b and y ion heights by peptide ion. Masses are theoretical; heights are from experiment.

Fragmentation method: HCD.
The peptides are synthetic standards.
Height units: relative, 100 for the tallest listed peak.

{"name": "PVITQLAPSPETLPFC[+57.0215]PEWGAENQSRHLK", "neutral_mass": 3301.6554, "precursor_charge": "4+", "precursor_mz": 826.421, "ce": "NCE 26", "peak_list": [[147.113,1,"y1"],[197.128,6,"b2"],[260.197,1,"y2"],[310.213,6,"b3"],[397.256,1,"y3"],[411.260,3,"b4"],[441.749,1,"y7++"],[539.319,12,"b5"],[570.299,1,"y10++"],[571.271,1,"y14+++"],[640.389,1,"y5"],[652.403,26,"b6"],[652.644,30,"y16+++"],[663.339,1,"y11++"],[690.339,2,"y17+++"],[723.440,30,"b7"],[727.860,1,"y12++"],[776.387,11,"y13++"],[799.387,14,"y20+++"],[856.402,6,"y14++"],[860.748,5,"y22+++"],[882.490,1,"y7"],[884.427,2,"y23+++"],[907.525,13,"b9"],[929.936,4,"y15++"],[978.463,100,"y16++"],[1035.005,4,"y17++"],[1085.529,6,"y18++"],[1133.620,2,"b11"],[1139.592,1,"y10"],[1150.050,2,"y19++"],[1198.576,5,"y20++"],[1234.668,3,"b12"],[1242.092,1,"y21++"],[1290.619,3,"y22++"],[1325.671,1,"y11"],[1347.752,2,"b13"],[1551.766,1,"y13"]]}

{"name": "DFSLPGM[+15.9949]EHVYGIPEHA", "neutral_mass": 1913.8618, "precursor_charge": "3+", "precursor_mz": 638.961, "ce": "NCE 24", "peak_list": [[227.114,2,"y2"],[263.103,13,"b2"],[350.135,15,"b3"],[453.209,10,"y4"],[463.219,2,"b4"],[566.293,2,"y5"],[678.306,3,"y12++"],[726.832,100,"y13++"],[783.375,11,"y14++"],[786.378,2,"y7"],[826.891,28,"y15++"],[885.446,2,"y8"]]}

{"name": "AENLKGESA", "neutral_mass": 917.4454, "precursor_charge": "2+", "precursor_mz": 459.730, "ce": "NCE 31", "peak_list": [[177.087,52,"y2"],[201.087,91,"b2"],[315.130,33,"b3"],[491.246,78,"y5"],[604.330,41,"y6"],[718.373,100,"y7"],[742.373,11,"b7"],[847.416,11,"y8"]]}

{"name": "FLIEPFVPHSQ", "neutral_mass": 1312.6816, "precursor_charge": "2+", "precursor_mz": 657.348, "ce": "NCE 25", "peak_list": [[147.076,3,"y1"],[234.108,1,"y2"],[261.160,57,"b2"],[371.167,1,"y3"],[374.244,24,"b3"],[406.208,28,"y7++"],[468.220,46,"y4"],[470.730,2,"y8++"],[503.286,26,"b4"],[527.272,5,"y9++"],[567.289,5,"y5"],[583.814,2,"y10++"],[584.313,1,"b10++"],[600.339,1,"b5"],[714.357,3,"y6"],[747.408,1,"b6"],[811.410,100,"y7"],[846.476,5,"b7"],[940.452,31,"y8"],[1053.536,31,"y9"],[1166.620,2,"y10"],[1167.620,1,"b10"]]}

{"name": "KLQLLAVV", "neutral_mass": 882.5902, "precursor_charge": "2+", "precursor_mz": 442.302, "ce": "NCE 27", "peak_list": [[118.086,46,"y1"],[217.155,18,"y2"],[242.186,1,"b2"],[298.710,6,"b5++"],[334.229,4,"b6++"],[483.329,12,"b4"],[596.413,18,"b5"],[667.450,100,"b6"],[766.519,41,"b7"]]}